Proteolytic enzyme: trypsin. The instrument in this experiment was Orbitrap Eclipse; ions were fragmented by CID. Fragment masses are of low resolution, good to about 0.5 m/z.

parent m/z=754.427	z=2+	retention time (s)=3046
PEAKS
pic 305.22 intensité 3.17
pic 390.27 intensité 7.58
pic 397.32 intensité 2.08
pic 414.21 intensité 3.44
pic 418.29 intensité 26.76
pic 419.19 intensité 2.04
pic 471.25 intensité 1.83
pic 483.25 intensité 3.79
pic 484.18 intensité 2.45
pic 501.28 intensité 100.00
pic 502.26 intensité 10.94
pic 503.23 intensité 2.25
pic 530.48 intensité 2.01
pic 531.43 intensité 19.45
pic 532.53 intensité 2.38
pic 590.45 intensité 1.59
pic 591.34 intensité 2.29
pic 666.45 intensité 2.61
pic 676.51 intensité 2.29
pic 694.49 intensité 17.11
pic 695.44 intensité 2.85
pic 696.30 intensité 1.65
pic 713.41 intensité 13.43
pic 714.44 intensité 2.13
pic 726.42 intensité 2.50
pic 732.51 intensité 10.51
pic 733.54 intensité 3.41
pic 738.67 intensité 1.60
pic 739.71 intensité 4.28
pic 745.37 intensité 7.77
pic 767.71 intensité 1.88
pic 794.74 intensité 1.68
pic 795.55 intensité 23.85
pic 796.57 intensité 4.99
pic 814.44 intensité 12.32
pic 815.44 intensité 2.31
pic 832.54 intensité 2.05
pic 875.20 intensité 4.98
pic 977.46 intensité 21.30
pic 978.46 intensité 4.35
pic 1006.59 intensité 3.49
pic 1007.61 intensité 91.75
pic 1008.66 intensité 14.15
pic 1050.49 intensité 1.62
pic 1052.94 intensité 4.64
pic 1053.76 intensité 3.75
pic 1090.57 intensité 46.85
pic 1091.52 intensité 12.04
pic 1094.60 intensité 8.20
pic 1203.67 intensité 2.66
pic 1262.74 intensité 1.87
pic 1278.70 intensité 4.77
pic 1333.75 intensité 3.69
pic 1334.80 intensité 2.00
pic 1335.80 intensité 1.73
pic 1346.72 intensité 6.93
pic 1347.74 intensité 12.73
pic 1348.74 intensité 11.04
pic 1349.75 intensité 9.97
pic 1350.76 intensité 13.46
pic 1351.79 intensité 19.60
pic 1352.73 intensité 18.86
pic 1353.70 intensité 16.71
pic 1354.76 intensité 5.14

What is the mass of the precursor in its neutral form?
Take the m/z, subtract 1.00728, multiply what remains by 2, and you get 1506.839 Da.

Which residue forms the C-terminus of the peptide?
The residue is arginine (R).

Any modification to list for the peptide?
Yes, this peptide has a TMTpro tag on the N-terminus.

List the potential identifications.
* (+304.21)-ILYTPDSPAAR [0.99]

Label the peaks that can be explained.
[(414.21, "y4"), (501.28, "y5"), (713.41, "y7"), (814.44, "y8"), (977.46, "y9"), (1090.57, "y10"), (418.29, "b1"), (531.43, "b2"), (694.49, "b3"), (795.55, "b4"), (1007.61, "b6"), (1094.60, "b7"), (1262.74, "b9"), (1333.75, "b10"), (397.32, "y4-17"), (483.25, "y5-18"), (676.51, "b3-18"), (390.27, "a1"), (666.45, "a3"), (745.37, "p-18^2+"), (419.19, "b1 M+1"), (502.26, "y5 M+1"), (532.53, "b2 M+1"), (714.44, "y7 M+1"), (815.44, "y8 M+1"), (978.46, "y9 M+1"), (1008.66, "b6 M+1"), (1091.52, "y10 M+1"), (1334.80, "b10 M+1")]

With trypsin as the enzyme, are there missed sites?
Zero.

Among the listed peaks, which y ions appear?
y4, y5, y7, y8, y9 and y10.

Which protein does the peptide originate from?
Retinal-specific phospholipid-transporting ATPase ABCA4 (ABCA4, P78363), residues 398 to 408.

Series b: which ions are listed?
b1, b2, b3, b4, b6, b7, b9 and b10.